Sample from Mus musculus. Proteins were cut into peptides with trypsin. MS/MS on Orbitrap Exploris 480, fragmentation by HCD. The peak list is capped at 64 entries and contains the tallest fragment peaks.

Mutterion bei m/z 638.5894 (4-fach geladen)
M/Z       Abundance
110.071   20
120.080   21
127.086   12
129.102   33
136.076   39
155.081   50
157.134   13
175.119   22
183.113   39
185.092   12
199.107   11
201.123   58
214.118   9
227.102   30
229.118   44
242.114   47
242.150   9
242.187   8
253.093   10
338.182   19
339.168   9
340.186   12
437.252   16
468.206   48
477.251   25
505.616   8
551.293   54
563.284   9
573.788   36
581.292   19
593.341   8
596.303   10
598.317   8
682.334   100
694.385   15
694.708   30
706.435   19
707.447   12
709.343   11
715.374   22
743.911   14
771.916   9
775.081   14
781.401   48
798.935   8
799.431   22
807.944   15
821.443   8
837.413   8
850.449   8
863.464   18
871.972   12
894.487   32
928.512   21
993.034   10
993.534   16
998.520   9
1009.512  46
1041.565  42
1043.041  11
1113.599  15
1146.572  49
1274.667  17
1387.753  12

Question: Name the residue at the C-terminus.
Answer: Arginine, i.e. R.

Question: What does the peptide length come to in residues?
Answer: 22 residues long.

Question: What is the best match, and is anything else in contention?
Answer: LDPGSPELQQVLKHDLVMNVYR, secure, 99%

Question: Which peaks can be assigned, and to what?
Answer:
175.119,y1
338.182,y2
437.252,y3
551.293,y4
682.334,y5
781.401,y6
894.487,y7
1009.512,y8
1146.572,y9
573.788,y9 2+
1274.667,y10
1387.753,y11
694.385,y11 2+
743.911,y12 2+
807.944,y13 2+
871.972,y14 2+
928.512,y15 2+
993.034,y16 2+
1041.565,y17 2+
694.708,y17 3+
1113.599,y19 2+
775.081,y20 3+
229.118,b2
771.916,b14 2+
798.935,y13-H2O 2+
799.431,y13-NH3 2+
863.464,y14-NH3 2+
201.123,a2
127.086,internal PG-CO
155.081,internal PG
185.092,internal SP
199.107,internal PE-CO
214.118,internal NV
227.102,internal PE
242.114,internal PGS
242.150,internal LQ
242.187,internal LK
253.093,internal HD
339.168,internal PGSP
340.186,internal PEL
468.206,internal PGSPE
581.292,internal PGSPEL
596.303,internal PELQQ
110.071,immonium H
136.076,immonium Y
993.534,y16 2+ isotope

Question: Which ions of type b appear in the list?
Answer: b2 and b14.

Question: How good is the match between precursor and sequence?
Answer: Since the calculated m/z is 638.5889, the error works out to +0.8 ppm.

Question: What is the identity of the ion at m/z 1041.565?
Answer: m/z 1041.565 is labelled y17 2+, which refers to the last 17 residues (PELQQVLKHDLVMNVYR), charge 2+.

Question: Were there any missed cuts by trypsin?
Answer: Yes, 1: after K13.